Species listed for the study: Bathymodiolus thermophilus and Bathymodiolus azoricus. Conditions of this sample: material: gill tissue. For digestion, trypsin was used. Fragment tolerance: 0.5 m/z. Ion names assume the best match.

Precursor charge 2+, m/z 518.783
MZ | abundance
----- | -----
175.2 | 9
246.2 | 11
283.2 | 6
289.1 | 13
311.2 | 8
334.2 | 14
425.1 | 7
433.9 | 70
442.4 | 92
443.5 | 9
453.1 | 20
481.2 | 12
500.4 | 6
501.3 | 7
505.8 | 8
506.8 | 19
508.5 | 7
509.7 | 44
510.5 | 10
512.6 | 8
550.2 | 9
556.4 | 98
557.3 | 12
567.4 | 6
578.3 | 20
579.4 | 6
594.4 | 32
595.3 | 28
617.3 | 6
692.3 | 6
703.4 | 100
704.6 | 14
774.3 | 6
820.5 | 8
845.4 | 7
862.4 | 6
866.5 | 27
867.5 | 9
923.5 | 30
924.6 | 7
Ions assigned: 175.2 is y1; 246.2 is y2; 334.2 is b3; 433.9 is y7^2; 442.4 is y4; 443.5 is y4 M+1; 481.2 is b4; 509.7 is parent-H2O^2; 556.4 is y5; 557.3 is y5 M+1; 567.4 is a5; 578.3 is b5-NH3; 579.4 is b5-NH3 M+1; 692.3 is b6; 703.4 is y6; 704.6 is y6 M+1; 774.3 is b7-NH3; 845.4 is b8-NH3; 862.4 is b8; 866.5 is y7; 867.5 is y7 M+1; 923.5 is y8; 924.6 is y8 M+1
Likeliest peptide: LGYFNPVAR
Assignment confidence: firm, 99%
Modifications: none; Order taken from the database: none